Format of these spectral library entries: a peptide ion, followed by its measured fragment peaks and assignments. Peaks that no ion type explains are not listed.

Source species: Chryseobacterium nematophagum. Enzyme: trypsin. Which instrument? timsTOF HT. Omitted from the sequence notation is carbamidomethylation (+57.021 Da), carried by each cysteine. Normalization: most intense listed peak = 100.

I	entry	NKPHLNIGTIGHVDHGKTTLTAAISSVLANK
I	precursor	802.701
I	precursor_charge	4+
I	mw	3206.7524
#	mz	Relative intensity %	annotation
1	445.277	16	y4
2	544.343	7	y5
3	631.377	23	y6
4	712.055	19	b20+++
5	718.410	67	y7
6	831.493	37	y8
7	902.530	26	y9
8	973.566	28	y10
9	1074.618	19	y11
10	1633.865	9	b15
11	1711.974	9	y17
12	1818.971	11	b17
13	1827.006	7	y18
14	1892.021	22	a18
15	1920.034	9	b18
16	2021.070	11	b19
17	2216.189	11	y22-NH3
18	2278.249	7	a22
19	2288.213	15	b22-H2O
20	2306.239	26	b22
21	2349.291	8	a23
22	2377.278	53	b23
23	2391.287	10	y24
24	2618.425	9	y26
25	2646.419	7	b26-H2O
26	2731.506	7	y27
27	2868.572	12	y28
28	2965.625	65	y29
29	3207.765	100	prec
Reliability: 99%

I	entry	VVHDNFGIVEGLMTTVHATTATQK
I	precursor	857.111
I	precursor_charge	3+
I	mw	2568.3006
#	mz	Relative intensity %	annotation
1	336.207	4	b3
2	451.234	2	b4
3	579.813	2	y11++
4	580.311	3	y11++ 13C
5	649.352	6	y6
6	695.314	3	b6-NH3
7	720.387	4	y7
8	769.359	5	b7
9	882.449	9	b8
10	956.524	4	y9
11	981.516	7	b9
12	1057.558	6	y10
13	1158.619	5	y11
14	1167.587	3	b11
15	1289.651	2	y12
16	1411.710	2	b13
17	1459.767	5	y14
18	1494.742	3	b14-H2O
19	1588.805	4	y15
20	1687.884	3	y16
21	1849.942	5	b17
22	1857.973	6	y18
23	2004.029	5	b19-H2O
24	2194.086	4	b21
25	2234.122	11	y21
26	2354.160	3	y22-NH3
27	2371.180	46	y22
28	2470.233	8	y23
29	2569.315	100	prec
Reliability: 99%

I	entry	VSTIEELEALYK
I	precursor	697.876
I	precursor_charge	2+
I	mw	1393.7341
#	mz	Relative intensity %	annotation
1	270.145	11	b3-H2O
2	310.179	4	y2
3	383.225	3	b4-H2O
4	431.211	6	internal STIE
5	473.224	4	internal TIEE
6	494.297	17	y4
7	530.283	4	b5
8	554.308	5	y9++
9	554.805	5	y9++ 13C
10	595.815	5	y10-H2O++
11	605.323	7	y5-H2O
12	623.340	20	y5
13	659.334	4	b6
14	689.369	5	prec-NH3++
15	736.422	27	y6
16	772.405	4	b7
17	865.465	49	y7
18	976.505	11	y8-H2O
19	994.513	100	y8
20	1107.594	26	y9
21	1208.643	25	y10
22	1277.667	8	y11-H2O
23	1295.679	9	y11
Reliability: 99%

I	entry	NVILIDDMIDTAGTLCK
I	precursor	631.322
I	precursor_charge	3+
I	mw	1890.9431
#	mz	Relative intensity %	annotation
1	307.140	11	y2
2	327.202	14	b3
3	440.287	26	b4
4	553.364	15	b5
5	560.279	19	y5-H2O
6	578.299	98	y5
7	649.327	42	y6
8	750.388	53	y7
9	783.428	30	b7
10	847.397	35	y8-H2O
11	865.412	100	y8
12	914.475	11	b8
13	978.484	24	y9
Reliability: 99%

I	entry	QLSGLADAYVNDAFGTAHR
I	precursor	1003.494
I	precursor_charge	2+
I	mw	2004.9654
#	mz	Relative intensity %	annotation
1	329.179	1	b3
2	369.174	2	b4-NH3
3	383.208	1	y3
4	481.284	2	b5-H2O
5	482.262	3	b5-NH3
6	499.295	3	b5
7	541.282	4	y5
8	553.300	3	b6-NH3
9	570.334	1	b6
10	661.314	2	y12++
11	667.346	2	b7-H2O
12	668.328	2	b7-NH3
13	685.352	6	b7
14	688.360	3	y6
15	738.378	2	b8-H2O
16	739.362	6	b8-NH3
17	756.397	3	b8
18	759.393	8	y7
19	874.418	5	y8
20	882.920	5	y17++
21	919.452	2	b9
22	988.463	9	y9
23	1018.536	1	b10
24	1087.529	10	y10
25	1250.592	5	y11
26	1321.622	3	y12
27	1436.665	4	y13
28	1507.694	3	y14
29	1677.804	4	y16
30	1877.920	2	y18
31	2005.976	100	prec
Reliability: 99%